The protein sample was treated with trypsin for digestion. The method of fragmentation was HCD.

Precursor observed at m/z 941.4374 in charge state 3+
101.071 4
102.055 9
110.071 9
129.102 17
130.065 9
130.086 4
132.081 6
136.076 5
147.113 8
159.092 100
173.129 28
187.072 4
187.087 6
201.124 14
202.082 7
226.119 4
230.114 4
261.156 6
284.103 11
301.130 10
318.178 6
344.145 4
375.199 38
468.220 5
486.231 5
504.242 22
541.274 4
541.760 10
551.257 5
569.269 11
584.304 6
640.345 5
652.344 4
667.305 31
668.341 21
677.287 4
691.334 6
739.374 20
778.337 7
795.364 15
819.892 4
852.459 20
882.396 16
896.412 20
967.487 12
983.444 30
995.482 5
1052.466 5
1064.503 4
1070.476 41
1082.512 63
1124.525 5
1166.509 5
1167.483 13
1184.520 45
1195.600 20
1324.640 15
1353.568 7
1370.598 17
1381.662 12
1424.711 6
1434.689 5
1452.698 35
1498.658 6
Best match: SISGSHVAIDDIEGAWNSSTQYEGGNK
Estimated probability: 99%
Other contenders: none in contention
Modified residues: none; Molecular formula: C119H180N34O46; Monoisotopic mass: 2821.2791 Da; Explained intensity: 91%; Measured neutral mass: 2821.290 Da; Specificity: one end was not made by the enzyme; Order not fixed by the main ion series: S1-I2, S3-H6
Interpreted peaks: 159.092 immonium W | 1082.512 b11 | 1184.520 y11 | 1070.476 y10 | 375.199 y4 | 1452.698 b15 | 667.305 y6 | 983.444 y9 | 173.129 a2 | 504.242 y5 | 668.341 b7 | 1195.600 b12 | 896.412 y8 | 852.459 b9 | 739.374 b8 | 129.102 y1-H2O | 1370.598 y12 | 795.364 y7 | 1324.640 b13 | 201.124 b2 | 1167.483 y11-NH3 | 967.487 b10 | 1381.662 b14 | 569.269 b6 | 541.760 b11(2+) | 301.130 int WN | 110.071 immonium H | 102.055 immonium E | 147.113 y1 | 202.082 int NS | 1353.568 y12-NH3 | 778.337 y7-NH3 | 261.156 y2 | 318.178 y3 | 1498.658 y14 | 691.334 b14(2+) | 1424.711 a15 | 640.345 a7 | 1166.509 y11-H2O | 486.231 y5-H2O | 1052.466 y10-H2O | 136.076 immonium Y | 551.257 b6-H2O | 1434.689 b15-H2O | 1064.503 b11-H2O | 101.071 immonium Q | 819.892 b16(2+) | 187.072 int EG | 344.145 int IDD | 130.086 y1-NH3 | 541.274 a6 | 677.287 y12-NH3(2+) | 230.114 int TQ